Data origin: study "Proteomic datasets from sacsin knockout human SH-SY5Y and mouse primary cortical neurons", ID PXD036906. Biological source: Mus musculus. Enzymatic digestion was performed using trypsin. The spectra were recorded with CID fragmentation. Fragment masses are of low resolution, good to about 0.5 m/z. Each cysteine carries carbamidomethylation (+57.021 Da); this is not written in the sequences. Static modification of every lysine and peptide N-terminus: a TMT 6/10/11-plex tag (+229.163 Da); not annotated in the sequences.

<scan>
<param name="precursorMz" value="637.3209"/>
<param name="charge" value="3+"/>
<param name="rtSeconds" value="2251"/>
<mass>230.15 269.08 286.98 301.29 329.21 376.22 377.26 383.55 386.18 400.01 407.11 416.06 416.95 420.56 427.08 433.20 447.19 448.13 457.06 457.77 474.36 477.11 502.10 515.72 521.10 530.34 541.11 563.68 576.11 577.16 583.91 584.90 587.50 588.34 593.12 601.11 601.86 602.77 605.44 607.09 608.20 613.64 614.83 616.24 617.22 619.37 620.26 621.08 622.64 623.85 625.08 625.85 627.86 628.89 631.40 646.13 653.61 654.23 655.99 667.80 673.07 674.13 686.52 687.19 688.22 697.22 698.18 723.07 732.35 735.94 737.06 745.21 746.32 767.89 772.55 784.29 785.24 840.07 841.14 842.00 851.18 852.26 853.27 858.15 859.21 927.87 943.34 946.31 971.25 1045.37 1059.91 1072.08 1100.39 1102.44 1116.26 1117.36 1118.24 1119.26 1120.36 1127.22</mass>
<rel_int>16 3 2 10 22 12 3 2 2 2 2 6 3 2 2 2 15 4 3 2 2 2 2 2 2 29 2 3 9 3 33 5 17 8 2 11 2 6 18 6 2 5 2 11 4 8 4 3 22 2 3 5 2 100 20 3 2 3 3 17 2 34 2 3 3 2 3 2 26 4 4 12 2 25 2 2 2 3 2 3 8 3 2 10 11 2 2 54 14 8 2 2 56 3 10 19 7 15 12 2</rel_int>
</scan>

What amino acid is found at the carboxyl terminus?
K, that is, lysine.

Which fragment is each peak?
y1: 376.22
y2: 447.19
y3: 576.11
y12^2: 772.55
b6: 784.29
b8^2: 530.34
b10^2: 667.80
b11^2: 732.35
b12^2: 767.89
parent-18^3: 631.40
y1 13C: 377.26
y2 13C: 448.13
y3 13C: 577.16

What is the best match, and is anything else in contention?
HTGTASFQDCEAK (prob. 0.99)

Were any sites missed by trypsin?
Missed sites: 0.

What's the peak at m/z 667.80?
That peak, m/z 667.80, is b10^2: the first 10 residues (HTGTASFQDC), charge 2+.

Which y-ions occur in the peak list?
y1, y2, y3 and y12.

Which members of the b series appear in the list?
b6, b8, b10, b11 and b12.